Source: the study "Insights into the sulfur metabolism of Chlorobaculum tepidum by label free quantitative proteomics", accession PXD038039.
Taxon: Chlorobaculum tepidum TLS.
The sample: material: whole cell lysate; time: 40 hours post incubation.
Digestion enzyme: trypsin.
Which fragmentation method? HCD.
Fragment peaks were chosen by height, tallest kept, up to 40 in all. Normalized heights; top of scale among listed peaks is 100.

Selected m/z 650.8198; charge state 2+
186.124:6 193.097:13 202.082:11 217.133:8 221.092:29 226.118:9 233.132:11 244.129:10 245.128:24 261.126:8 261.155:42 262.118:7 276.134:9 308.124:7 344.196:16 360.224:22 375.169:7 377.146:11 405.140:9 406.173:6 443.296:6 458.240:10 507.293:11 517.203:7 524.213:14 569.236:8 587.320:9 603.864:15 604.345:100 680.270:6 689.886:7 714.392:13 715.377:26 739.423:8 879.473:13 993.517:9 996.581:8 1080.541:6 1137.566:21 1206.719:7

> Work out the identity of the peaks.
261.155 y2, 360.224 y3, 507.293 y4, 604.345 y5, 879.473 y7, 993.517 y8, 1080.541 y9, 1137.566 y10, 221.092 b2, 308.124 b3, 569.236 b5, 244.129 y2-NH3, 587.320 y5-NH3, 715.377 y6-NH3, 405.140 b4-NH3, 680.270 b6-NH3, 193.097 a2, 202.082 int(SN), 217.133 int(PF-CO), 226.118 int(QP), 245.128 int(PF), 262.118 int(NF), 276.134 int(FQ), 344.196 int(PFV), 406.173 int(GSNF), 458.240 int(PFVN)

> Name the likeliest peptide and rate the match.
1. YGSNFQPFVNK (very strong)

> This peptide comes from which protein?
site-specific DNA-methyltransferase (adenine-specific) (CT1729, Q8KBQ5), residues 177 to 187.